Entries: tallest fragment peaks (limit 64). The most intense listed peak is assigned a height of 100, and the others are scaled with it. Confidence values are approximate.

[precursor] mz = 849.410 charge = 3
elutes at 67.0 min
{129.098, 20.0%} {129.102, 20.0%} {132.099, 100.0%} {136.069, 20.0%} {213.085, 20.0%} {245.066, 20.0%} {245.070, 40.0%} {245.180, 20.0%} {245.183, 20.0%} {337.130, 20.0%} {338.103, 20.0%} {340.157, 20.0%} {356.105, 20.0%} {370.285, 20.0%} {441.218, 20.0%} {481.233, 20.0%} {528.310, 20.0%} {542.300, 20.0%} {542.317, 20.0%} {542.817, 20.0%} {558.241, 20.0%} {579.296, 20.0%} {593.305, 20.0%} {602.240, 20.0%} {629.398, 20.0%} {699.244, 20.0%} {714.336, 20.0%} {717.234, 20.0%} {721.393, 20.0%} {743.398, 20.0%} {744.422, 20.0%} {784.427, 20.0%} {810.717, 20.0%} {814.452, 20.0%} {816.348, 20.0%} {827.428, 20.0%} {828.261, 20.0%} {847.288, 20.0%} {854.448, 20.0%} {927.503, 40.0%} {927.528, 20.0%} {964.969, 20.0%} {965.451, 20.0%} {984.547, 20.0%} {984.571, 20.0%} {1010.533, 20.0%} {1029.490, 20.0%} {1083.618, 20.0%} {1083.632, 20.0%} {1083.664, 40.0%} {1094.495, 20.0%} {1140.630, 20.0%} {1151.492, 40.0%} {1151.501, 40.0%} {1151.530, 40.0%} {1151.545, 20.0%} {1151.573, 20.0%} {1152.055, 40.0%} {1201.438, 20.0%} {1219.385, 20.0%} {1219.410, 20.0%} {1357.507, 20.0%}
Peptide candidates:
  KKIEEDALGVGSGGGGGGDDEEEDLL (high, 90%)
Mods: none | Calculated monoisotopic mass: 2545.1668 Da | Explained intensity: 16% | Bonds covered: 8 of 25 | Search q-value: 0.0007 | From protein: Uncharacterized protein (CHLRE_02g099150v5, A8I1Y7) | Protein positions: 278-303 | Taxon: Chlamydomonas reinhardtii | Precursor neutral mass: 2545.208 Da | Stretches of unproven order: E4-D6, A7-L8, S12-D24
What each peak is:
{129.098, 20.0%}(?) {129.102, 20.0%}(b2++) {132.099, 100.0%}(?) {136.069, 20.0%}(?) {213.085, 20.0%}(?) {245.066, 20.0%}(?) {245.070, 40.0%}(?) {245.180, 20.0%}(?) {245.183, 20.0%}(y2) {337.130, 20.0%}(?) {338.103, 20.0%}(?) {340.157, 20.0%}(?) {356.105, 20.0%}(?) {370.285, 20.0%}(b3) {441.218, 20.0%}(?) {481.233, 20.0%}(?) {528.310, 20.0%}(?) {542.300, 20.0%}(b10++) {542.317, 20.0%}(?) {542.817, 20.0%}(?) {558.241, 20.0%}(?) {579.296, 20.0%}(?) {593.305, 20.0%}(?) {602.240, 20.0%}(?) {629.398, 20.0%}(?) {699.244, 20.0%}(?) {714.336, 20.0%}(?) {717.234, 20.0%}(?) {721.393, 20.0%}(?) {743.398, 20.0%}(b6) {744.422, 20.0%}(?) {784.427, 20.0%}(?) {810.717, 20.0%}(?) {814.452, 20.0%}(?) {816.348, 20.0%}(?) {827.428, 20.0%}(?) {828.261, 20.0%}(?) {847.288, 20.0%}(?) {854.448, 20.0%}(?) {927.503, 40.0%}(b8) {927.528, 20.0%}(?) {964.969, 20.0%}(?) {965.451, 20.0%}(?) {984.547, 20.0%}(b9) {984.571, 20.0%}(?) {1010.533, 20.0%}(?) {1029.490, 20.0%}(?) {1083.618, 20.0%}(b10) {1083.632, 20.0%}(?) {1083.664, 40.0%}(?) {1094.495, 20.0%}(?) {1140.630, 20.0%}(b11) {1151.492, 40.0%}(?) {1151.501, 40.0%}(b24++) {1151.530, 40.0%}(?) {1151.545, 20.0%}(?) {1151.573, 20.0%}(?) {1152.055, 40.0%}(?) {1201.438, 20.0%}(?) {1219.385, 20.0%}(?) {1219.410, 20.0%}(?) {1357.507, 20.0%}(?)

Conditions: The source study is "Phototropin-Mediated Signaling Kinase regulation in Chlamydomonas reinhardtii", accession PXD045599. This sample is of Chlamydomonas reinhardtii origin. Proteins were cut into peptides with trypsin. The mass spectrometer used for acquisition was TripleTOF 5600.